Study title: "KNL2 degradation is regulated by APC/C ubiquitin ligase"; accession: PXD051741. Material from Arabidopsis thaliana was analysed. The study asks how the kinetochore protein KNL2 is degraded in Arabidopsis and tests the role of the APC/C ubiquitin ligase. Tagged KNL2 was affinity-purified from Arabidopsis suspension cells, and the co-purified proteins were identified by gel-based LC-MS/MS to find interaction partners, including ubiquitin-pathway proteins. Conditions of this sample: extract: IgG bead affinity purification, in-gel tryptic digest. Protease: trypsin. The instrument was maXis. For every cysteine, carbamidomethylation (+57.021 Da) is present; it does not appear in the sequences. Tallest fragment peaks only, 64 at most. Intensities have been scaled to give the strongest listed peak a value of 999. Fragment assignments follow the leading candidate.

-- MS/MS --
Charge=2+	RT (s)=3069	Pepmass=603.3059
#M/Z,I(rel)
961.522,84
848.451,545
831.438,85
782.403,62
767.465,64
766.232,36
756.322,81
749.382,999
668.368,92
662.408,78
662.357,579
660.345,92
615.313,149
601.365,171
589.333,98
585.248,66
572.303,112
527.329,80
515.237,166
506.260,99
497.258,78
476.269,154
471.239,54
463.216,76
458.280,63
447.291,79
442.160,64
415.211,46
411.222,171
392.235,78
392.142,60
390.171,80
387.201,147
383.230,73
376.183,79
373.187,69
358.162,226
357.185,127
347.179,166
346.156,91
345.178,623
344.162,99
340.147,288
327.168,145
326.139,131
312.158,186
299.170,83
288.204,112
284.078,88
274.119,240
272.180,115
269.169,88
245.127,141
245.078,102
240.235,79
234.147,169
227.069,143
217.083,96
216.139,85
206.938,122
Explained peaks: 217.083 a2, 227.069 b2-H2O, 234.147 y2, 245.078 b2, 274.119 int. SW, 340.147 b3-H2O, 345.178 y3-H2O, 346.156 y3-NH3, 358.162 b3, 373.187 int. VSW, 387.201 int. SWL, 476.269 y4, 662.357 y5, 749.382 y6, 831.438 y7-NH3, 848.451 y7, 961.522 y8
Top candidate: EDLVSWLESK
P(correct): 0.99
Mods: none | Error: -0.3 ppm | Explained intensity: 52% | Source protein: Pentatricopeptide repeat-containing protein At5g46580, chloroplastic (At5g46580, Q9LS25) | Position in protein: 693-702 | Protein's organism: Arabidopsis thaliana | Residues the ladder does not order: E1-D2, L7-E8, S9-K10